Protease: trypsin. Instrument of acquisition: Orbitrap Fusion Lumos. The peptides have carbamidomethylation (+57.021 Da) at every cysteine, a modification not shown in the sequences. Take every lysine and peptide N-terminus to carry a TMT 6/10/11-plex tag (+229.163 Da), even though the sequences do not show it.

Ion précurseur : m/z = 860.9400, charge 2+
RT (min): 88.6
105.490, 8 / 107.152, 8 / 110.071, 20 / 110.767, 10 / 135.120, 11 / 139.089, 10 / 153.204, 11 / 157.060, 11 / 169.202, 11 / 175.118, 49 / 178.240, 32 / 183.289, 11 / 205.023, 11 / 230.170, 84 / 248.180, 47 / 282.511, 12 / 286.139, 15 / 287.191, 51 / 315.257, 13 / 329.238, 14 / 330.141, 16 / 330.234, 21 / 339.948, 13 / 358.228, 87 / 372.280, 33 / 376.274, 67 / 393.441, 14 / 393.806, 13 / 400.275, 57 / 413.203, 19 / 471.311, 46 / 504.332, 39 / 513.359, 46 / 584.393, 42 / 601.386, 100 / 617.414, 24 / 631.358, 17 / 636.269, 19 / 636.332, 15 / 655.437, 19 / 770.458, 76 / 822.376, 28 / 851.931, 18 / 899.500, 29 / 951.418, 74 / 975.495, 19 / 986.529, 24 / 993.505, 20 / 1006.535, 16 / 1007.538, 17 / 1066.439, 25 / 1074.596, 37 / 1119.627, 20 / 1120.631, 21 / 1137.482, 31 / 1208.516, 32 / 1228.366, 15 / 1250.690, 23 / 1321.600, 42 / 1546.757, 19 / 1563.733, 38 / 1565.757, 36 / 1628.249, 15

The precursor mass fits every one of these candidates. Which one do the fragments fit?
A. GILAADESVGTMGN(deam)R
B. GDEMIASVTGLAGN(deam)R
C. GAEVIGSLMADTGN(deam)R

GILAADESVGTMGN(deam)R, labeled A.

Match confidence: 98%
Labelled peaks:
- 230.17: whole tag
- 770.46: b(6)+
- 951.42: y(9)+
- 400.28: b(2)+
- 287.19: b(1)+
- 175.12: y(1)+
- 513.36: b(3)+
- 1321.60: y(13)+
- 584.39: b(4)+
- 372.28: a(2)+
- 1208.52: y(12)+
- 1137.48: y(11)+
- 899.50: b(7)+
- 822.38: y(8)+
- 1066.44: y(10)+
- 986.53: b(8)+
- 636.27: y(6)+
- 1546.76: b(14)+
- 655.44: b(5)+
- 851.93: precursor-H2O++
- 330.14: y(3)-NH3+